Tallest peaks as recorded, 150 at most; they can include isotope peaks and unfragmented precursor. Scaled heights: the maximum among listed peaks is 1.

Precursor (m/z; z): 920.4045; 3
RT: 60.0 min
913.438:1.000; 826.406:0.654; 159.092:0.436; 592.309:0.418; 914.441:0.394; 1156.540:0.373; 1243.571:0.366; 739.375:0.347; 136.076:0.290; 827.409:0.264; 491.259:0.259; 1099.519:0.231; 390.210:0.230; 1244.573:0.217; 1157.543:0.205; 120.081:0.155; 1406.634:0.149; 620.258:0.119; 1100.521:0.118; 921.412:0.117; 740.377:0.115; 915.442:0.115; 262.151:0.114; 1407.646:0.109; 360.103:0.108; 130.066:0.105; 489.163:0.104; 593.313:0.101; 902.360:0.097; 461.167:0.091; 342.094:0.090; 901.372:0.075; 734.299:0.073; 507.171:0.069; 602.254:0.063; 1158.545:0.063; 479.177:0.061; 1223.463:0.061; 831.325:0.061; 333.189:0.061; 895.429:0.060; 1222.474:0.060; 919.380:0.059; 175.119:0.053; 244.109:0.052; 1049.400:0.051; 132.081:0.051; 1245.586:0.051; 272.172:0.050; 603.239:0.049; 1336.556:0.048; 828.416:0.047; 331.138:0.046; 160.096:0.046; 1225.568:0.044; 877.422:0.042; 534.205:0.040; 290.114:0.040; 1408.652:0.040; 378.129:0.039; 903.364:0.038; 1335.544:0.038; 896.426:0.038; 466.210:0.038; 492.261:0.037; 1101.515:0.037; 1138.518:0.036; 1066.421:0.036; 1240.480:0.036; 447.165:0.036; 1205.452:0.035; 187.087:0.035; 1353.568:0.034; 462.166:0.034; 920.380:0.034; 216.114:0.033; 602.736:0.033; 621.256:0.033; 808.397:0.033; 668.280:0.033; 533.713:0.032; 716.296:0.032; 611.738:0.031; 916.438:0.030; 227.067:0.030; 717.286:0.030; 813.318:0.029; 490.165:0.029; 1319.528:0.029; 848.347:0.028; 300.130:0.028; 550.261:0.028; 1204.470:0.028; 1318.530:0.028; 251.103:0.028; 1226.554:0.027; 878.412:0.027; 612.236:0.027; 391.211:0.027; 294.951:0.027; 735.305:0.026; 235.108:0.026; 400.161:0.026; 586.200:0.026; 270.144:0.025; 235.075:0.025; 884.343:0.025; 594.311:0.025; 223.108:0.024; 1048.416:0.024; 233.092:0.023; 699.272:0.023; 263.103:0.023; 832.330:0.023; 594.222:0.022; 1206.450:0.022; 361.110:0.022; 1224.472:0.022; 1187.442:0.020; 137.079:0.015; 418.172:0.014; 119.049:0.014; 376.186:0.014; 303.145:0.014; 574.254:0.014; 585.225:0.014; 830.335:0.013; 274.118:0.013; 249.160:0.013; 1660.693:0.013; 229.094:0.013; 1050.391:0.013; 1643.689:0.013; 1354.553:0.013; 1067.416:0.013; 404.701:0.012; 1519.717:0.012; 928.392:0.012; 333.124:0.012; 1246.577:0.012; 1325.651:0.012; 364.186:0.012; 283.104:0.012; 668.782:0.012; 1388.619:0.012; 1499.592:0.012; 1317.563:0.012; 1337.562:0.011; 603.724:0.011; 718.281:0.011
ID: EDDFLNNAM[+15.9949]SSLYSGWSSFTTGASR, probability 0.99
Modified residues: oxidation on M9
Elemental formula: C118H171N31O44S
Theoretical neutral mass: 2758.1817 Da
Precursor error: +3.6 ppm
Taxon: Homo sapiens
Observed mass: 2758.192 Da
Order taken from the database: E1-D3, A8-M9
Fragment annotation:
m/z 175.119: y1 +R
m/z 262.151: y2 +S
m/z 333.189: y3 +A
m/z 390.210: y4 +G
m/z 491.259: y5 +T
m/z 592.309: y6 +T
m/z 739.375: y7 +F
m/z 826.406: y8 +S
m/z 913.438: y9 +S
m/z 1099.519: y10 +W
m/z 550.261: y10++
m/z 1156.540: y11 +G
m/z 1243.571: y12 +S
m/z 1406.634: y13 +Y
m/z 1519.717: y14 +L
m/z 360.103: b3 +EDD
m/z 507.171: b4 +F
m/z 620.258: b5 +L
m/z 734.299: b6 +N
m/z 848.347: b7 +N
m/z 1066.421: b9 +AM[+15.9949]
m/z 1240.480: b11 +SS
m/z 1353.568: b12 +L
m/z 1660.693: b15 +YSG
m/z 808.397: y8-H2O
m/z 404.701: y8-H2O++
m/z 895.429: y9-H2O
m/z 1225.568: y12-H2O
m/z 1226.554: y12-NH3
m/z 1388.619: y13-H2O
m/z 227.067: b2-H2O
m/z 342.094: b3-H2O
m/z 489.163: b4-H2O
m/z 716.296: b6-H2O
m/z 830.335: b7-H2O
m/z 831.325: b7-NH3
m/z 901.372: b8-H2O
m/z 902.360: b8-NH3
m/z 1222.474: b11-H2O
m/z 1223.463: b11-NH3
m/z 1335.544: b12-H2O
m/z 1499.592: b13-NH3
m/z 479.177: a4
m/z 216.114: int(GW-CO)
m/z 223.108: int(YS-CO)
m/z 229.094: int(NN)
m/z 233.092: int(YS-H2O)
m/z 235.075: int(M[+15.9949]S)
m/z 235.108: int(SF)
m/z 244.109: int(GW)
m/z 251.103: int(YS)
m/z 263.103: int(DF)
m/z 274.118: int(WS)
m/z 300.130: int(NNA)
m/z 331.138: int(SGW)
m/z 333.124: int(NAM[+15.9949])
m/z 364.186: int(SLY)
m/z 376.186: int(DFL)
m/z 378.129: int(DDF)
m/z 418.172: int(SGWS)
m/z 447.165: int(NNAM[+15.9949])
m/z 120.081: imm. F
m/z 136.076: imm. Y
m/z 159.092: imm. W
m/z 137.079: imm. Y M+1
m/z 160.096: imm. W M+1
m/z 361.110: b3 M+1
m/z 391.211: y4 M+1
m/z 490.165: b4-H2O M+1
m/z 492.261: y5 M+1
m/z 593.313: y6 M+1
m/z 594.311: y6 M+2
m/z 621.256: b5 M+1
m/z 735.305: b6 M+1
m/z 740.377: y7 M+1
m/z 827.409: y8 M+1
m/z 828.416: y8 M+2
m/z 832.330: b7-NH3 M+1
m/z 896.426: y9-H2O M+1
m/z 903.364: b8-NH3 M+1
m/z 914.441: y9 M+1
m/z 915.442: y9 M+2
m/z 916.438: y9 M+3
m/z 1067.416: b9 M+1
m/z 1100.521: y10 M+1
m/z 1157.543: y11 M+1
m/z 1158.545: y11 M+2
m/z 1224.472: b11-NH3 M+1
m/z 1244.573: y12 M+1
m/z 1245.586: y12 M+2
m/z 1336.556: b12-H2O M+1
m/z 1337.562: b12-H2O M+2
m/z 1407.646: y13 M+1
m/z 1408.652: y13 M+2

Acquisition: Sample organism: Homo sapiens. Digested with trypsin. Fragment ions were generated by HCD.